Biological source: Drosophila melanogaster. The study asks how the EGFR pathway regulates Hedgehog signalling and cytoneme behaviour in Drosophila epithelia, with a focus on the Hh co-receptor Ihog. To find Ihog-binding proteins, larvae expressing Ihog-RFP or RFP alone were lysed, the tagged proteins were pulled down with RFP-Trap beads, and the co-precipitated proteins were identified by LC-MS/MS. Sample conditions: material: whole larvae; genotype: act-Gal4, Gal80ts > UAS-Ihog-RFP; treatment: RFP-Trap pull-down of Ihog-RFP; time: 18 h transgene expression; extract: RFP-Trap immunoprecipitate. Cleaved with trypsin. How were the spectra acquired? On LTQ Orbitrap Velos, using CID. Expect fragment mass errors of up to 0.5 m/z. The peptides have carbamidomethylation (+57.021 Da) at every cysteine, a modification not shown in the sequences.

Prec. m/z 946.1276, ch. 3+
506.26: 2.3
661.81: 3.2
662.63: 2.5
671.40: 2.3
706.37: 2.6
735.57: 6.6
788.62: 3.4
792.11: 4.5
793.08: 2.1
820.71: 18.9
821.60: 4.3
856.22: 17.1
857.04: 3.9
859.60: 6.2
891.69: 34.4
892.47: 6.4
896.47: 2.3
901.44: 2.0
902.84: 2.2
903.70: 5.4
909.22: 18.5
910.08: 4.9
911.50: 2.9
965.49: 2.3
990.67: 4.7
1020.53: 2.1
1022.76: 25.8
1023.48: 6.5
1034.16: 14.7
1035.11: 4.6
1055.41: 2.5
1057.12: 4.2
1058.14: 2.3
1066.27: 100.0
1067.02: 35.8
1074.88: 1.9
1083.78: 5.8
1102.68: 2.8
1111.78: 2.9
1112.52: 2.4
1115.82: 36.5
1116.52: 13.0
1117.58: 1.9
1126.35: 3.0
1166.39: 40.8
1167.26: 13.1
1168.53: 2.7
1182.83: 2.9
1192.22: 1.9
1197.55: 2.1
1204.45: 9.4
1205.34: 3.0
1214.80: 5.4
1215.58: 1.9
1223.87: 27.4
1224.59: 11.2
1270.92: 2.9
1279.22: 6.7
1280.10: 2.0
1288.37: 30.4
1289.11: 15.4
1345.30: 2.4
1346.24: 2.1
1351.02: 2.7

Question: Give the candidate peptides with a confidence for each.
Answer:
- FNEDTVSYVAAGIFRPGTSFM[Oxidation]GPTQK [98%]

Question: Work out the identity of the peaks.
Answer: 506.26 (b4), 706.37 (b6), 735.57 (y13 2+), 792.11 (y14 2+), 820.71 (y15 2+), 856.22 (y16 2+), 891.69 (y17 2+), 911.50 (y8), 1022.76 (y19 2+), 1055.41 (b9), 1066.27 (y20 2+), 1115.82 (y21 2+), 1166.39 (y22 2+ or y11), 1197.55 (b11), 1223.87 (y23 2+), 1288.37 (y24 2+), 1345.30 (y25 2+)

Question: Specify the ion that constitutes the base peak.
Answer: m/z 1066.27: y20 2+, the last 20 residues (SYVAAGIFRPGTSFMGPTQK), charge 2+.